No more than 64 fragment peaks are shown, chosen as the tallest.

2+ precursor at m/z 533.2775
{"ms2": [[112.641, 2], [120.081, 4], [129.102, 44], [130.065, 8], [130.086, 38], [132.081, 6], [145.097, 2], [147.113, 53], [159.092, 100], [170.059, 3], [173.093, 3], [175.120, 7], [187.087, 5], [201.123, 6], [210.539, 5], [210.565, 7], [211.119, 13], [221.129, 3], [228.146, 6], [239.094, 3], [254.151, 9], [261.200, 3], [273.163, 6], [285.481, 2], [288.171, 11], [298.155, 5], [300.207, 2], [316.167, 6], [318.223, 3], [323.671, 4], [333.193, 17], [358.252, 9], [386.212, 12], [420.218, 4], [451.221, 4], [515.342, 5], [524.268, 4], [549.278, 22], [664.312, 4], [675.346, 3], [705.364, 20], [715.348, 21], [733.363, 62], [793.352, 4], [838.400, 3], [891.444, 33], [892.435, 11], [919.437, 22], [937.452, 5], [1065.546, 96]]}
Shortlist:
  ARYTGPSWK (prob. 0.99)
Modifications: none; Monoisotopic mass: 1064.5403 Da; Precursor mass error: +0.1 ppm; Explained intensity: 78%; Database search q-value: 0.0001; Observed mass: 1064.540 Da
Peak labels: 147.11 y1, 333.19 y2, 675.35 y6, 838.40 y7, 228.15 b2, 549.28 b5, 323.67 b6^2, 733.36 b7, 919.44 b8, 129.10 y1-18, 130.09 y1-17, 316.17 y2-17, 211.12 b2-17, 715.35 b7-18, 451.22 b8-18^2, 705.36 a7, 891.44 a8, 524.27 precursor-18^2, 1065.55 precursor, 159.09 Imm-W

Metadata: Material from Bacillus subtilis subsp. subtilis str. 168 was analysed. Recorded for this sample: strain: 168. The digesting enzyme was trypsin. The data come from Q Exactive.